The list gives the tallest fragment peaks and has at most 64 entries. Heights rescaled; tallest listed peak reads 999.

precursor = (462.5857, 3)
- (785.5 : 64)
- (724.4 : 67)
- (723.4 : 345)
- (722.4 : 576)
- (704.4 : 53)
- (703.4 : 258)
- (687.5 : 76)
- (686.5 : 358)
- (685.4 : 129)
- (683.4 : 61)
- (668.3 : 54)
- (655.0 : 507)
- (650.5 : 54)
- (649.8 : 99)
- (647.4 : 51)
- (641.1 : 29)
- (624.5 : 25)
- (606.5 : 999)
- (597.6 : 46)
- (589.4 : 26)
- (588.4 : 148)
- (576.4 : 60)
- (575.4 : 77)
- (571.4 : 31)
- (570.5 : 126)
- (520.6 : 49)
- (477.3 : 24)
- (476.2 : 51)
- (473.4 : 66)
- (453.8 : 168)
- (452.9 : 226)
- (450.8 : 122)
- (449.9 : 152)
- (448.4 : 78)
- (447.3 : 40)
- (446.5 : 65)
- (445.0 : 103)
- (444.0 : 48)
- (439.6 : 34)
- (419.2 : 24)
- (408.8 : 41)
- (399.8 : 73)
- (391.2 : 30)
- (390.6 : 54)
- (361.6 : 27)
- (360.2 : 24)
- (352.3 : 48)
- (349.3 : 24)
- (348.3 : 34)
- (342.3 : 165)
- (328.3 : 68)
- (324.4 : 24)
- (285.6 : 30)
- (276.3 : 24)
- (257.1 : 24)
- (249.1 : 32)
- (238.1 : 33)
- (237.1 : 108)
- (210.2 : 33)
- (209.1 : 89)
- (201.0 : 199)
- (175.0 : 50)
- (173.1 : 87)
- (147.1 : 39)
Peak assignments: y3+ at 360.2, y4+ at 473.4, y4++ at 237.1, y5+ at 588.4, y6+ at 703.4, y6++ at 352.3, y7++ at 408.8, y11++ at 606.5, y12++ at 649.8, b2+ at 175.0, b7+ at 683.4, y6-H2O+ at 685.4, b7++ or y3-H2O+ at 342.3, y5+ isotope at 589.4, y6+ isotope at 704.4
Possible sequences:
#1 SSARPALDDINVK [99%]
Molecular formula: C58H100N18O21; Calculated monoisotopic mass: 1384.7310 Da; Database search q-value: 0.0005; Order not shown by the fragments: A3-A6, N11-K13

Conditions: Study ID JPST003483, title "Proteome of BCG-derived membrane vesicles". The sample was taken from Mycobacterium tuberculosis variant bovis BCG. Conditions of this sample: strain: BCG; material: membrane vesicles; extract: SDS-PAGE in-gel tryptic digest. Digestion: trypsin. Tandem mass spectra were obtained on LTQ Orbitrap Velos Pro. MS2 resolution: low (0.5 m/z tolerance).